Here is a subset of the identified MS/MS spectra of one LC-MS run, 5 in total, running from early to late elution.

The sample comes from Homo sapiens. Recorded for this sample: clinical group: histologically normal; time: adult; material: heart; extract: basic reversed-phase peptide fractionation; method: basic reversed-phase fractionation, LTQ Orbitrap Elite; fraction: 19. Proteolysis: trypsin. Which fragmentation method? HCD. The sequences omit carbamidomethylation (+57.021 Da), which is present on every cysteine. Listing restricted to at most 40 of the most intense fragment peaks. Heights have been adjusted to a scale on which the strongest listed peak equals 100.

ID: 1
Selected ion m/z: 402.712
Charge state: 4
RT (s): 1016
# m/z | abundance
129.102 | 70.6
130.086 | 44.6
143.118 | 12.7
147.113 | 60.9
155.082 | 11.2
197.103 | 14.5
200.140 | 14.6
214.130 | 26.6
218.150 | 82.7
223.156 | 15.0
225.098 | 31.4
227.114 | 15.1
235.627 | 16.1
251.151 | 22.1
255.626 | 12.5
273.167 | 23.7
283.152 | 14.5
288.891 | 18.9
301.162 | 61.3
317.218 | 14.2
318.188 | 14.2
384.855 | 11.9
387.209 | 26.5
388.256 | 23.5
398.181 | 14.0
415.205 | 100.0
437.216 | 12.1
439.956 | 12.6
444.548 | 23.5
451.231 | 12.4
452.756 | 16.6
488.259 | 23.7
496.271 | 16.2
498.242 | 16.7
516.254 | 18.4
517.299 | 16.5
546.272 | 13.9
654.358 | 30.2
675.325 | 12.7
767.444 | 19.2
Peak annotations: [(129.102, "y1-H2O"), (130.086, "y1-NH3"), (147.113, "y1"), (197.103, "b2-NH3"), (200.140, "y2-H2O"), (214.130, "b2"), (218.150, "y2"), (223.156, "int HL-CO"), (225.098, "int SH"), (251.151, "int HL"), (273.167, "a3"), (283.152, "b3-H2O"), (301.162, "b3"), (317.218, "y3"), (387.209, "a4"), (388.256, "y4"), (398.181, "b4-NH3"), (415.205, "b4"), (437.216, "int HQ(deam)AV"), (451.231, "int LHQ(deam)A"), (452.756, "y8^2+"), (488.259, "a5"), (496.271, "y9^2+"), (498.242, "b5-H2O"), (516.254, "b5"), (517.299, "y5"), (546.272, "b10^2+"), (654.358, "y6"), (767.444, "y7")]
Rank 1: RGSNTTSHLHQ(deam)AVAK
P(correct): 0.99
Mods: deamidation on Q11
Calculated monoisotopic mass: 1606.8176 Da
Neutral mass: 1606.819 Da

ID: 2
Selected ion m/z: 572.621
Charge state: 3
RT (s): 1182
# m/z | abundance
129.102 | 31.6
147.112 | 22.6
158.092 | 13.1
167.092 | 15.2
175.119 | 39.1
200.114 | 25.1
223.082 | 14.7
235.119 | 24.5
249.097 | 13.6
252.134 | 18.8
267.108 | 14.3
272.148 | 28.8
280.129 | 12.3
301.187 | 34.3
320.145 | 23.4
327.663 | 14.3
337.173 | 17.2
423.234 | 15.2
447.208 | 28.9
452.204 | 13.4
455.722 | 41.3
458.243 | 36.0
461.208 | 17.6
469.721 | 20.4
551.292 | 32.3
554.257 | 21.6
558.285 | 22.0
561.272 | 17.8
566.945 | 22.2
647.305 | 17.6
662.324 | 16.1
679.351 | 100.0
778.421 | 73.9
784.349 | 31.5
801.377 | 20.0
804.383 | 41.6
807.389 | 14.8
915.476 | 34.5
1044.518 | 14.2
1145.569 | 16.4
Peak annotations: [(158.092, "y1-NH3"), (175.119, "y1"), (200.114, "b1"), (235.119, "int HP"), (249.097, "int EH-H2O"), (267.108, "int EH"), (320.145, "b2-NH3"), (327.663, "b5-H2O^2+"), (337.173, "b2"), (423.234, "y3"), (458.243, "y7^2+"), (461.208, "b7-NH3^2+"), (469.721, "b7^2+"), (551.292, "y4"), (554.257, "b4-NH3"), (566.945, "p-NH3^3+"), (662.324, "y5-NH3"), (679.351, "y5"), (778.421, "y6"), (784.349, "b6-NH3"), (801.377, "b6"), (915.476, "y7"), (1044.518, "y8"), (1145.569, "y9")]
Rank 1: (carb)-RHPHTEHVQQTFR
P(correct): 0.99
Mods: carbamylation on the N-terminus
Calculated monoisotopic mass: 1714.8400 Da
Neutral mass: 1714.841 Da

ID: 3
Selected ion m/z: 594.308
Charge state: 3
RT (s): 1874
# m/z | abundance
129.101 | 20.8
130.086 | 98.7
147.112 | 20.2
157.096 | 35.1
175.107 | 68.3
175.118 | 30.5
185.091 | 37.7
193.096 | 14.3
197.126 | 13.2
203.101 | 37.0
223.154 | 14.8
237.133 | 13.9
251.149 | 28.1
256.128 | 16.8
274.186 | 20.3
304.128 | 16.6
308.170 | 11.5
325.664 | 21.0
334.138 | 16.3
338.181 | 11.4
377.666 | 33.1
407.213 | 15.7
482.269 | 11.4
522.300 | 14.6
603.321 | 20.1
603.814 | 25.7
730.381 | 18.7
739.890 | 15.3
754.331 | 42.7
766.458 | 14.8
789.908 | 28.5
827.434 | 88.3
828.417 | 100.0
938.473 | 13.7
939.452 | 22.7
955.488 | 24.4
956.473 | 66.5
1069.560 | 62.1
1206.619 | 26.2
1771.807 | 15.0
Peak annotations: [(175.107, "a2"), (175.118, "y1"), (185.091, "b2-H2O"), (203.101, "b2"), (223.154, "int HI-CO"), (237.133, "int VH"), (251.149, "int HI"), (274.186, "y2"), (308.170, "int AVH"), (603.814, "y10^2+"), (730.381, "y6"), (789.908, "y14^2+"), (827.434, "y7"), (938.473, "y8-H2O"), (939.452, "y8-NH3"), (956.473, "y8"), (1069.560, "y9"), (1206.619, "y10")]
Rank 1: TTTTAVHIQ(deam)PAQEQVR
P(correct): 0.85
Close rivals: TTTTAVHIQPAQEQ(deam)VR [0.10]; TTTTAVHIQPAQ(deam)EQVR [0.05]
Mods: deamidation on Q9
Calculated monoisotopic mass: 1779.9115 Da
Neutral mass: 1779.902 Da

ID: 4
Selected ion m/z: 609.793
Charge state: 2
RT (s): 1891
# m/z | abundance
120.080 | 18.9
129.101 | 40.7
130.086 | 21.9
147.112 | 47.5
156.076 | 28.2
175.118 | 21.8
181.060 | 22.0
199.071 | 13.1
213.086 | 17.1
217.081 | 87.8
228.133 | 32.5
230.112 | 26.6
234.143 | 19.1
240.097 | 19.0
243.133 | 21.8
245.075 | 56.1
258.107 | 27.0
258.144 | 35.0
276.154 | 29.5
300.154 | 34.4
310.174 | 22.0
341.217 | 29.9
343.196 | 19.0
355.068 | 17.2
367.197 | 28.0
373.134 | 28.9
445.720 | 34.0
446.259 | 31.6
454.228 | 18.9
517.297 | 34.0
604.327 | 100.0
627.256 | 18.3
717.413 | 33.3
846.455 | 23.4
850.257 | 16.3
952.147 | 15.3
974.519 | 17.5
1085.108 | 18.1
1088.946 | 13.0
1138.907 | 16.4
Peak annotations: [(129.101, "y1-H2O"), (130.086, "y1-NH3"), (147.112, "y1"), (217.081, "a2"), (230.112, "int SAA"), (240.097, "int EQ-H2O"), (243.133, "int Q(deam)I"), (245.075, "b2"), (258.107, "int EQ"), (258.144, "y2-H2O"), (276.154, "y2"), (300.154, "int AVE"), (343.196, "int ISAA"), (373.134, "b3"), (446.259, "y4"), (517.297, "y5"), (604.327, "y6"), (717.413, "y7"), (846.455, "y8"), (974.519, "y9")]
Rank 1: DEQQ(deam)ISAAVEK
P(correct): 0.99
Mods: deamidation on Q4
Calculated monoisotopic mass: 1217.5776 Da
Neutral mass: 1217.571 Da

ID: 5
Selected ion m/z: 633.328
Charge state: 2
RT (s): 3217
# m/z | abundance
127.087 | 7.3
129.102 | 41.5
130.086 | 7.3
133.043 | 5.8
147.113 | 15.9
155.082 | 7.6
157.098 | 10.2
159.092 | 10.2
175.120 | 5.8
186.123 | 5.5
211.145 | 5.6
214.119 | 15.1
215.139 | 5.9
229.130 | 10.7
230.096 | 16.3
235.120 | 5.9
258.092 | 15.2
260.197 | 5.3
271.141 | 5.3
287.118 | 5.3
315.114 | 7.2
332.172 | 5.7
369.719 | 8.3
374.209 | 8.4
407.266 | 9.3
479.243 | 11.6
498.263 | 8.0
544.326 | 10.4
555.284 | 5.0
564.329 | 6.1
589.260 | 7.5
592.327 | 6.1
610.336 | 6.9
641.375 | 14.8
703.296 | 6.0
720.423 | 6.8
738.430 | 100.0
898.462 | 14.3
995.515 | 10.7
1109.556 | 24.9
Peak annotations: [(127.087, "int GP-CO"), (129.102, "a1"), (130.086, "y1-NH3"), (133.043, "imm. C(cam)"), (147.113, "y1"), (155.082, "int GP"), (157.098, "b1"), (186.123, "a2"), (214.119, "b2"), (230.096, "int PC-CO"), (235.120, "int PH"), (258.092, "int PC"), (260.197, "y2"), (271.141, "b3"), (315.114, "int GPC"), (332.172, "int PPH"), (369.719, "y6^2+"), (407.266, "y3"), (479.243, "int PPHF"), (498.263, "y8^2+"), (544.326, "y4"), (555.284, "y10^2+"), (589.260, "int PCPPH"), (592.327, "int PPHFL"), (641.375, "y5"), (738.430, "y6"), (898.462, "y7"), (995.515, "y8"), (1109.556, "y10")]
Rank 1: (carb)-LGGPCPPHFLK
P(correct): 0.99
Mods: carbamylation on the N-terminus
Calculated monoisotopic mass: 1264.6387 Da
Neutral mass: 1264.641 Da